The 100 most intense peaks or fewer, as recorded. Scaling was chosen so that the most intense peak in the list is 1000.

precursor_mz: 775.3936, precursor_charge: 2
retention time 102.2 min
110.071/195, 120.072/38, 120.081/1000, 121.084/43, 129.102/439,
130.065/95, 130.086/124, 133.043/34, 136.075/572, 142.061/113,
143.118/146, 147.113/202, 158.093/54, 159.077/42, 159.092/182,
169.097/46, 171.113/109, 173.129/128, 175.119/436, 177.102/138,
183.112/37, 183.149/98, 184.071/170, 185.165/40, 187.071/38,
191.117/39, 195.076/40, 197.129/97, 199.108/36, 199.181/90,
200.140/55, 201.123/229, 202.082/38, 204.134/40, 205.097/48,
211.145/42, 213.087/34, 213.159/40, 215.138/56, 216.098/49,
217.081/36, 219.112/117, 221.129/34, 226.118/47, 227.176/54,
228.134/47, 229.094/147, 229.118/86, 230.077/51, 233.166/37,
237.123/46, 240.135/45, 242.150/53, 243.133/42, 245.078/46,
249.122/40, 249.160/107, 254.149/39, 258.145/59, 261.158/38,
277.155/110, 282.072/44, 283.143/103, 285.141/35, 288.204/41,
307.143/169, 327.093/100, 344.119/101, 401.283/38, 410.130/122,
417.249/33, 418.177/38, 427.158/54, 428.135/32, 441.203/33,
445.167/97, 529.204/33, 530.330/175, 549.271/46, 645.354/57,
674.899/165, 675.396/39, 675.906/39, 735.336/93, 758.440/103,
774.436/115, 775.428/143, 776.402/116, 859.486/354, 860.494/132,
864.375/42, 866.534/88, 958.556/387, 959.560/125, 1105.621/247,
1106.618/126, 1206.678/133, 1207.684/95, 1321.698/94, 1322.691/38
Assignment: [Carbamidomethyl]-GNDTFVTLDEILR, 60%
Annotation: 175.119 y1; 288.204 y2; 401.283 y3; 530.330 y4; 645.354 y5; 758.440 y6; 859.486 y7; 958.556 y8; 1105.621 y9; 1206.678 y10; 1321.698 y11; 229.094 b2; 344.119 b3; 445.167 b4; 158.093 y1-NH3; 327.093 b3-NH3; 427.158 b4-H2O; 428.135 b4-NH3; 120.081 immonium F; 121.084 immonium F 13C; 860.494 y7 13C; 959.560 y8 13C; 1106.618 y9 13C; 1207.684 y10 13C; 1322.691 y11 13C

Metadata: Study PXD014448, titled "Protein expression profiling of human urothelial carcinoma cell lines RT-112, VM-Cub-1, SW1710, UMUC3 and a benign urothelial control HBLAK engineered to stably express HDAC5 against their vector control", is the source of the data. Material from Homo sapiens was analysed. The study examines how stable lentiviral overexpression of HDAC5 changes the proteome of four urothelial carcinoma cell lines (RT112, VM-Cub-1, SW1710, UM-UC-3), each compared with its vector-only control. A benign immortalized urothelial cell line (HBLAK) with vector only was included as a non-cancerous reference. Conditions of this sample: strain: UM-UC-3; material: cultured cells; genotype: empty vector control; health: urothelial carcinoma; medium: DMEM GlutaMAX with 10% fetal calf serum. The proteins had been digested by trypsin. MS2 spectra: HCD, acquired on Q Exactive.